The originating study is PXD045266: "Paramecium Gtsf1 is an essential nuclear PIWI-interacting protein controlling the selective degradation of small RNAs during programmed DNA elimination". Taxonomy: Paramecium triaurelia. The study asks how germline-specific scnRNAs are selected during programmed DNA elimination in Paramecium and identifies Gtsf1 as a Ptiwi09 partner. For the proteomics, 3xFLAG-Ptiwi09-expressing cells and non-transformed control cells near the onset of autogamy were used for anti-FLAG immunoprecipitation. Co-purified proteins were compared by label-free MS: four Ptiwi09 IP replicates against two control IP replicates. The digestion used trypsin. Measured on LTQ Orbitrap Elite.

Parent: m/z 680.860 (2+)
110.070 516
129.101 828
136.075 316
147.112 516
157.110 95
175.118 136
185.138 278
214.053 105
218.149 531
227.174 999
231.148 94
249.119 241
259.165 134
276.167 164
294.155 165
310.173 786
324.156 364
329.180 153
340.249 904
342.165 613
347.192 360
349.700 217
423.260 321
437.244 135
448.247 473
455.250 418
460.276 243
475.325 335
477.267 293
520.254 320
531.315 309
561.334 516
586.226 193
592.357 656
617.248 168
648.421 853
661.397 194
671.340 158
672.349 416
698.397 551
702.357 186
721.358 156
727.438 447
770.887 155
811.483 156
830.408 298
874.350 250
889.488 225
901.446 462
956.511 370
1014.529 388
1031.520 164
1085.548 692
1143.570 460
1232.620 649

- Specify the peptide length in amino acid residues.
  12 residues long.

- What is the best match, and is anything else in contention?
  KFEDNPVAIEAK (high)

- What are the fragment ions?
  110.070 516 unknown
129.101 828 y1-H2O+
136.075 316 unknown
147.112 516 y1+
157.110 95 unknown
175.118 136 unknown
185.138 278 unknown
214.053 105 unknown
218.149 531 y2+
227.174 999 unknown
231.148 94 unknown
249.119 241 unknown
259.165 134 unknown
276.167 164 b2+
294.155 165 unknown
310.173 786 unknown
324.156 364 unknown
329.180 153 y3-H2O+
340.249 904 unknown
342.165 613 unknown
347.192 360 y3+
349.700 217 unknown
423.260 321 unknown
437.244 135 unknown
448.247 473 unknown
455.250 418 unknown
460.276 243 y4+
475.325 335 unknown
477.267 293 unknown
520.254 320 unknown
531.315 309 y5+
561.334 516 unknown
586.226 193 unknown
592.357 656 unknown
617.248 168 b5-NH3+
648.421 853 unknown
661.397 194 unknown
671.340 158 unknown
672.349 416 precursor-NH3++
698.397 551 unknown
702.357 186 unknown
721.358 156 unknown
727.438 447 y7+
770.887 155 unknown
811.483 156 unknown
830.408 298 b7+
874.350 250 unknown
889.488 225 unknown
901.446 462 b8+
956.511 370 y9+
1014.529 388 b9+
1031.520 164 unknown
1085.548 692 y10+
1143.570 460 b10+
1232.620 649 y11+